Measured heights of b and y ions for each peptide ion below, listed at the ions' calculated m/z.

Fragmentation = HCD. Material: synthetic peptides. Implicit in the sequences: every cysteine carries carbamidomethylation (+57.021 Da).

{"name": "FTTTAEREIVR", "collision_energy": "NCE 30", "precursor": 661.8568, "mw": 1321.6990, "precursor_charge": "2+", "msms": {"175.119": [1000, "y1"], "249.123": [220, "b2"], "274.187": [80, "y2"], "336.711": [300, "y5^2"], "387.271": [240, "y3"], "468.725": [40, "b8^2"], "487.275": [60, "y8^2"], "516.314": [110, "y4"], "525.267": [40, "b9^2"], "537.799": [150, "y9^2"], "588.323": [60, "y10^2"], "672.415": [80, "y5"], "807.400": [40, "b7"], "936.442": [170, "b8"], "1049.526": [150, "b9"], "1148.595": [390, "b10"]}}

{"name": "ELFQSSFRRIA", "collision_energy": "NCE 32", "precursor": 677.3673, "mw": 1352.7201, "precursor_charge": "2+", "msms": {"243.134": [656, "b2"], "359.240": [178, "y3"], "375.224": [89, "y6^2"], "390.202": [122, "b3"], "482.770": [133, "y8^2"], "556.304": [489, "y9^2"], "612.846": [1000, "y10^2"], "749.442": [111, "y6"], "836.474": [133, "y7"], "964.532": [100, "y8"], "995.495": [144, "b8"], "1111.601": [144, "y9"], "1151.596": [200, "b9"]}}

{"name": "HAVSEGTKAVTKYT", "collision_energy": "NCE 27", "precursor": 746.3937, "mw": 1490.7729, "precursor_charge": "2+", "msms": {"209.103": [490, "b2"], "283.129": [40, "y2"], "308.172": [200, "b3"], "395.204": [30, "b4"], "411.224": [100, "y3"], "441.227": [50, "b9^2"], "490.762": [20, "b10^2"], "512.271": [110, "y4"], "524.246": [70, "b5"], "541.285": [50, "b11^2"], "581.268": [10, "b6"], "605.333": [630, "b12^2"], "611.340": [30, "y5"], "642.346": [30, "y12^2"], "677.864": [260, "y13^2"], "682.377": [30, "y6"], "686.865": [1000, "b13^2"], "810.410": [40, "b8"], "881.448": [40, "b9"], "968.541": [50, "y9"], "980.516": [160, "b10"], "1081.564": [70, "b11"], "1097.584": [20, "y10"], "1184.616": [140, "y11"], "1209.659": [20, "b12"], "1283.684": [190, "y12"], "1354.721": [50, "y13"]}}

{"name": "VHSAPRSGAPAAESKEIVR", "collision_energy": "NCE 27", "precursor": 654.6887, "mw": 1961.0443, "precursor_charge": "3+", "msms": {"175.119": [40, "y1"], "237.135": [410, "b2"], "324.167": [50, "b3"], "366.224": [50, "y6^2"], "387.271": [20, "y3"], "395.204": [20, "b4"], "430.745": [10, "y7^2"], "432.228": [30, "b9^2"], "466.264": [30, "y8^2"], "480.754": [10, "b10^2"], "516.273": [30, "b11^2"], "516.314": [40, "y4"], "550.309": [100, "y10^2"], "551.791": [60, "b12^2"], "616.313": [90, "b13^2"], "644.409": [30, "y5"], "659.829": [20, "b14^2"], "723.876": [10, "b15^2"], "731.441": [70, "y6"], "784.431": [90, "y15^2"], "788.397": [10, "b16^2"], "819.950": [100, "y16^2"], "860.484": [50, "y7"], "863.466": [1000, "y17^2"], "894.474": [10, "b18^2"], "931.521": [30, "y8"], "931.995": [20, "y18^2"], "1002.558": [20, "y9"], "1099.611": [10, "y10"], "1231.618": [10, "b13"]}}

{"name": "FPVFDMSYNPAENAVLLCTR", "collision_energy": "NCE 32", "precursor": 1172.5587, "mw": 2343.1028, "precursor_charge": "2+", "msms": {"175.119": [80, "y1"], "245.128": [250, "b2"], "344.197": [230, "b3"], "436.197": [200, "y3"], "491.265": [70, "b4"], "549.281": [150, "y4"], "606.292": [140, "b5"], "662.365": [250, "y5"], "737.333": [50, "b6"], "761.434": [100, "y6"], "824.365": [50, "b7"], "832.471": [60, "y7"], "946.514": [150, "y8"], "1075.556": [110, "y9"], "1101.471": [90, "b9"], "1146.594": [80, "y10"], "1243.646": [1000, "y11"], "1357.689": [340, "y12"], "1520.753": [200, "y13"], "1607.785": [200, "y14"], "1738.825": [150, "y15"], "1853.852": [110, "y16"]}}

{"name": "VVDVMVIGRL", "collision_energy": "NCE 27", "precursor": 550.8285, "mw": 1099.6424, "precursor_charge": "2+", "msms": {"132.102": [40, "y1"], "199.144": [310, "b2"], "288.203": [10, "y2"], "314.171": [420, "b3"], "345.224": [170, "y3"], "413.239": [140, "b4"], "458.309": [240, "y4"], "485.281": [30, "b9^2"], "544.280": [100, "b5"], "557.377": [310, "y5"], "643.348": [50, "b6"], "688.417": [630, "y6"], "756.432": [20, "b7"], "787.486": [200, "y7"], "902.513": [1000, "y8"], "969.555": [20, "b9"], "1001.581": [70, "y9"]}}

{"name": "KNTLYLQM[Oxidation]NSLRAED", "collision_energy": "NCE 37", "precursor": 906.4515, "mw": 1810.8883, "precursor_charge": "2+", "msms": {"243.145": [1000, "b2"], "344.193": [273, "b3"], "457.277": [387, "b4"], "490.226": [341, "y4"], "603.310": [364, "y5"], "620.340": [227, "b5"], "690.342": [318, "y6"], "733.424": [159, "b6"], "804.385": [614, "y7"], "951.420": [273, "y8"], "1079.479": [318, "y9"], "1192.563": [478, "y10"], "1355.626": [387, "y11"]}}